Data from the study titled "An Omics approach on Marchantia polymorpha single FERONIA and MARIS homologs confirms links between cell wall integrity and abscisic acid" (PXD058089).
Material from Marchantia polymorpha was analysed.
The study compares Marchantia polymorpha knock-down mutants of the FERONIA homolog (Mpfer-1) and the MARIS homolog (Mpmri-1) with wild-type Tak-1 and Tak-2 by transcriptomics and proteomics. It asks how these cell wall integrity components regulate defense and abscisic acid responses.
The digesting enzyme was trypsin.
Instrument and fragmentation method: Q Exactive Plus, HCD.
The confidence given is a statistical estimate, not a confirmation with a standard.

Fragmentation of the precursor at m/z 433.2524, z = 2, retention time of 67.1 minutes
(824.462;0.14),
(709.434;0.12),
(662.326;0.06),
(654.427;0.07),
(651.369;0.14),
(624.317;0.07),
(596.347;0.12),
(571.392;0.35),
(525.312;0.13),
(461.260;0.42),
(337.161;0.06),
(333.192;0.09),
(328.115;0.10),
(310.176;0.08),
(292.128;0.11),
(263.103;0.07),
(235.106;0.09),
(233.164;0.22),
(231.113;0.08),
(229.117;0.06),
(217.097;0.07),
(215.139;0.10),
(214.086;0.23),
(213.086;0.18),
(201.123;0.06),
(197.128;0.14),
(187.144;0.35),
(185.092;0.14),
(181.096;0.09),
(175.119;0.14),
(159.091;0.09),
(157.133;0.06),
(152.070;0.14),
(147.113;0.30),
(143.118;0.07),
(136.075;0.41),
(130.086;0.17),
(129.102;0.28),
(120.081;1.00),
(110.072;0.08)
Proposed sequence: TLDLLYK - 0.90
Mods: none; Elemental formula: C41H68N8O12; Theoretical neutral mass: 864.4957 Da; Share of listed intensity explained: 30%; Backbone bonds with an ion: 3 of 6; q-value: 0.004
Identified fragments: 147.113 y1, 310.176 y2, 651.369 y5, 215.139 b2, 129.102 y1-18, 130.086 y1-17, 197.128 b2-18, 187.144 a2, 136.075 imm. Y
Looks chimeric with: IFDPDLAHQLK [z=3] - 525.312 y4, 596.347 y5, 709.434 y6, 824.462 y7